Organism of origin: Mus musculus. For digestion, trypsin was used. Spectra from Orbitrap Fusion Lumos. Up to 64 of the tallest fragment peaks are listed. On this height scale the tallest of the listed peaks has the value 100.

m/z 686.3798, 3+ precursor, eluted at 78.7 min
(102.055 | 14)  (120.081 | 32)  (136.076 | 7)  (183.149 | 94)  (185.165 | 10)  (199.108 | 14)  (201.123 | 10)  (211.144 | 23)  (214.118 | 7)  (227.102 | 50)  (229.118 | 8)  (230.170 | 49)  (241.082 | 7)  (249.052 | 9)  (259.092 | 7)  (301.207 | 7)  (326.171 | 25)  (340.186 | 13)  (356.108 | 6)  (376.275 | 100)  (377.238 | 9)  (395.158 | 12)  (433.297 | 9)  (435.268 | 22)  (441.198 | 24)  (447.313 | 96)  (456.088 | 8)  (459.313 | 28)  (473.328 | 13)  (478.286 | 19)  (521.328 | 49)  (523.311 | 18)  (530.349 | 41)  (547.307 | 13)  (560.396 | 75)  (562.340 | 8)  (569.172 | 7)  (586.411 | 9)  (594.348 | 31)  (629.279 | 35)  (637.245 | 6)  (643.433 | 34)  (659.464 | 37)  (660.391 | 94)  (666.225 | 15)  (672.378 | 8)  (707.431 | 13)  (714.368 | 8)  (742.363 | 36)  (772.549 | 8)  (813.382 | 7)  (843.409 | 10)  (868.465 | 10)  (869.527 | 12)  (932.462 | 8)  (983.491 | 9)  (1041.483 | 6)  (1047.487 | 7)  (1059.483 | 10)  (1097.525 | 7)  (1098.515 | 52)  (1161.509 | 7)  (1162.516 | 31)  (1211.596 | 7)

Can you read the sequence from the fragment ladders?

Neutral precursor mass: 2056.118 Da, from m/z 686.3798 at charge 3+.

y ions, from the C-terminus, starting at water plus a proton (19.018):
y1 376.275: +357.257 = K(+229.16)
y2 447.313: +71.038 = A
y3 560.396: +113.083 = L/I
y4 659.464: +99.068 = V
y5 772.549: +113.085 = L/I
Final y -> MH+: 1284.58 = residues left unassigned

From a start of one proton (1.007), the b ions read from the N-terminal end:
b1 377.238: +376.231 = F with the terminal +229.16
b2 478.286: +101.048 = T
b3 629.279: +150.993 = C(+47.98)
b4 742.363: +113.084 = L/I
b5 843.409: +101.046 = T
b7 1059.483: +216.074 = perhaps D + T, or E + S (order unknown)

Across the two ladders, b 1059.483 to the complement of y 772.549: 226.10 = perhaps E + P (order unknown)

Partial sequence: [TMT6plex]-FTC[Trioxidation]LT<216.074><226.10>LVLAK[TMT6plex]. L = Leu or Ile.

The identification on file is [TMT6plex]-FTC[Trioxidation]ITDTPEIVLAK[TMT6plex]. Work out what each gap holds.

DT weighs 216.075, for the gap of 216.074.
PE weighs 226.095, for the gap of 226.10.
The peptide's calculated mass is 2056.117 Da.

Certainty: 90%
Assignments: {"y1": 376.275, "y2": 447.313, "y3": 560.396, "y4": 659.464, "y5": 772.549, "b1": 377.238, "b2": 478.286, "b3": 629.279, "b4": 742.363, "b5": 843.409, "b7": 1059.483, "b7-H2O": 1041.483, "a4": 714.368, "internal PEI": 340.186, "immonium E": 102.055, "immonium F": 120.081, "intact tag": 230.170}